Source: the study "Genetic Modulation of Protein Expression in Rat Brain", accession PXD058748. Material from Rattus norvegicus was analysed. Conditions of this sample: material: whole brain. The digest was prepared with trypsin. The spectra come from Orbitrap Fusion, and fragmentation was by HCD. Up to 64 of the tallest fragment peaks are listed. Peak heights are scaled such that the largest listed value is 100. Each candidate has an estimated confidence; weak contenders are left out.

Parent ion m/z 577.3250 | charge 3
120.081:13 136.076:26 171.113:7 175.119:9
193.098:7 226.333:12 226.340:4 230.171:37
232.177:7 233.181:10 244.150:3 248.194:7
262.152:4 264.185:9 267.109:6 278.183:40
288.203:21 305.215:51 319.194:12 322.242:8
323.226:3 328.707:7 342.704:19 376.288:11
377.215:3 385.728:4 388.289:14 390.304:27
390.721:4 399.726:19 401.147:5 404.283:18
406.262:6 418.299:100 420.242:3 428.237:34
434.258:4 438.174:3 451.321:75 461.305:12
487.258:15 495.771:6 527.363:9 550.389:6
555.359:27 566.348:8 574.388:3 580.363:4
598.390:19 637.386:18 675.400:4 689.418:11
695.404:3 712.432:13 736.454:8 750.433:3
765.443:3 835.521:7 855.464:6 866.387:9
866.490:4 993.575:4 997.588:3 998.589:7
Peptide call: [TMTpro]-IHENGYNFK[TMTpro], 0.99
Modifications: a TMTpro tag on the N-terminus and a TMTpro tag on K9 | Chemical formula: C67[13C]14H122N16[15N]4O21 | Calculated monoisotopic mass: 1728.9444 Da | Explained intensity: 57% | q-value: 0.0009
Assignments:
120.081:13 [imm(F)] 136.076:26 [imm(Y)] 171.113:7 [unassigned] 175.119:9 [unassigned]
193.098:7 [unassigned] 226.333:12 [unassigned] 226.340:4 [unassigned] 230.171:37 [unassigned]
232.177:7 [unassigned] 233.181:10 [unassigned] 244.150:3 [unassigned] 248.194:7 [unassigned]
262.152:4 [unassigned] 264.185:9 [unassigned] 267.109:6 [internal HE] 278.183:40 [b2++]
288.203:21 [unassigned] 305.215:51 [intact tag] 319.194:12 [unassigned] 322.242:8 [unassigned]
323.226:3 [unassigned] 328.707:7 [unassigned] 342.704:19 [b3++] 376.288:11 [unassigned]
377.215:3 [unassigned] 385.728:4 [unassigned] 388.289:14 [unassigned] 390.304:27 [a1]
390.721:4 [b4-H2O++] 399.726:19 [b4++] 401.147:5 [unassigned] 404.283:18 [unassigned]
406.262:6 [unassigned] 418.299:100 [b1] 420.242:3 [unassigned] 428.237:34 [b5++]
434.258:4 [unassigned] 438.174:3 [internal HENG] 451.321:75 [y1] 461.305:12 [unassigned]
487.258:15 [unassigned] 495.771:6 [unassigned] 527.363:9 [a2] 550.389:6 [unassigned]
555.359:27 [b2] 566.348:8 [unassigned] 574.388:3 [unassigned] 580.363:4 [unassigned]
598.390:19 [y2] 637.386:18 [unassigned] 675.400:4 [unassigned] 689.418:11 [unassigned]
695.404:3 [y3-NH3] 712.432:13 [y3] 736.454:8 [unassigned] 750.433:3 [unassigned]
765.443:3 [unassigned] 835.521:7 [unassigned] 855.464:6 [b5] 866.387:9 [unassigned]
866.490:4 [unassigned] 993.575:4 [unassigned] 997.588:3 [unassigned] 998.589:7 [unassigned]